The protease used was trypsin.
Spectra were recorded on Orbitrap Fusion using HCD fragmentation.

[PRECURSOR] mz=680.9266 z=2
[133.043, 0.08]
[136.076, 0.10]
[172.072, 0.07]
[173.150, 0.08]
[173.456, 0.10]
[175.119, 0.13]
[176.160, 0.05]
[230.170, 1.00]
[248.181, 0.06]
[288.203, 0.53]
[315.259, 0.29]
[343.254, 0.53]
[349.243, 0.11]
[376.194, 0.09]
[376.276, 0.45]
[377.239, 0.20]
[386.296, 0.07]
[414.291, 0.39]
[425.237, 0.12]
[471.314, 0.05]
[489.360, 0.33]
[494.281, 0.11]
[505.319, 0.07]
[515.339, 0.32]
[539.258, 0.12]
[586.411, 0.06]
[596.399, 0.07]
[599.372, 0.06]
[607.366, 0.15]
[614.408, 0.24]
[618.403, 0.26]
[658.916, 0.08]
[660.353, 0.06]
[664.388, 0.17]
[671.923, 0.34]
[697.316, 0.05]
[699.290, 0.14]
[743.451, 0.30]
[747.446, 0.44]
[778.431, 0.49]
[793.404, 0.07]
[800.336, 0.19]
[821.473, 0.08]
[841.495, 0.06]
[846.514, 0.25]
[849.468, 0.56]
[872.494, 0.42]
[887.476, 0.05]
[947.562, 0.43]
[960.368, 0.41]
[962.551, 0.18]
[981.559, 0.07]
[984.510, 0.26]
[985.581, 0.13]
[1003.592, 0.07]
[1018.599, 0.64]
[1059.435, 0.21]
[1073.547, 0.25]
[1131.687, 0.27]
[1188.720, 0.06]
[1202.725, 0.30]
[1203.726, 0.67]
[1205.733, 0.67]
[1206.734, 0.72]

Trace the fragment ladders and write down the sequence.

Precursor: m/z 680.9266; charge: 2+; neutral mass: 1359.839 Da.

y series from the C-terminal end, starting value H2O + H+ (19.018):
y1 376.276: +357.258 = K(+229.16)
y2 489.360: +113.084 = L/I
y3 618.403: +129.043 = E
y4 747.446: +129.043 = E
y5 846.514: +99.068 = V
y6 947.562: +101.048 = T
y7 1018.599: +71.037 = A
Intact peptide (MH+) less the final y ion: 342.25 = L/I with the terminal +229.16

b series, read from the N-terminus, beginning at a proton (1.007):
b1 343.254: +342.247 = L/I with the terminal +229.16
b2 414.291: +71.037 = A
b3 515.339: +101.048 = T
b4 614.408: +99.069 = V
b5 743.451: +129.043 = E
b6 872.494: +129.043 = E
b7 985.581: +113.087 = L/I
Step from the last b ion to MH+ less water: 357.25 = K(+229.16)

We match the spectrum to [+229.1629]-LATVEELK[+229.1629], calculated mass 1359.838 Da. Caveat: nothing in these steps tells L from I.

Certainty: 99%
Annotated peaks: {"y1": 376.276, "y2": 489.360, "y3": 618.403, "y4": 747.446, "y5": 846.514, "y6": 947.562, "y7": 1018.599, "b1": 343.254, "b2": 414.291, "b3": 515.339, "b4": 614.408, "b5": 743.451, "b6": 872.494, "b7": 985.581, "b4-H2O": 596.399, "a1": 315.259, "a2": 386.296, "a4": 586.411, "precursor-H2O++": 671.923, "intact tag": 230.170}